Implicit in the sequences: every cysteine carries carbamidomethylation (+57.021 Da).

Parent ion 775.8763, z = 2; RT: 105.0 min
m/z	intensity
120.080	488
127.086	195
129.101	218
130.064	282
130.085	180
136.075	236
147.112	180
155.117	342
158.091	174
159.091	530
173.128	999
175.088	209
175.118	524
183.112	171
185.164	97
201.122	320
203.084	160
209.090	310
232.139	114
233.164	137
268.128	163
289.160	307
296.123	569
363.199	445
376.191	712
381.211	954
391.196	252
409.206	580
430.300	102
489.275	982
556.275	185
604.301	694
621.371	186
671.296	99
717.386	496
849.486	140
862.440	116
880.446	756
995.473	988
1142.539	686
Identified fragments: 175.118 is y1 +R, 232.139 is y2 +G, 289.160 is y3 +G, 376.191 is y4 +S, 489.275 is y5 +L, 604.301 is y6 +D, 717.386 is y7 +L, 880.446 is y8 +Y, 995.473 is y9 +D, 1142.539 is y10 +F, 209.090 is b2 +[Gln->pyro-Glu]-QP, 296.123 is b3 +S, 409.206 is b4 +L, 556.275 is b5 +F, 671.296 is b6 +D, 158.091 is y1-NH3, 862.440 is y8-H2O, 391.196 is b4-H2O, 268.128 is a3, 381.211 is a4, 173.128 is int(SL-CO), 183.112 is int(SL-H2O), 201.122 is int(SL), 120.080 is F immonium, 136.075 is Y immonium
Interpretation: [Gln->pyro-Glu]-QPSLFDYLDLSGGR (confidence 99%)
Formula: C70H103N17O23 | Theoretical neutral mass: 1549.7413 Da | Precursor mass error: -2.1 ppm | Explained intensity: 78% | Bonds covered: 12 of 13 | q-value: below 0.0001 | Protein's organism: Nitrospira moscoviensis | Residues the ladder does not order: Q1-P2

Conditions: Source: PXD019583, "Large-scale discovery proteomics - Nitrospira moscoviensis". Biological source: Nitrospira moscoviensis. Sample details: run type: fraction series; strain: M-1; genome: NZ_CP011801.1; material: cells; medium: NOB mineral salts medium with nitrite; setting: membrane bioreactor, steady state; extract: soluble protein fraction, high pH reversed-phase fractionated; fraction: high pH fraction 6. Digestion: trypsin. What were the spectra measured on? Q Exactive.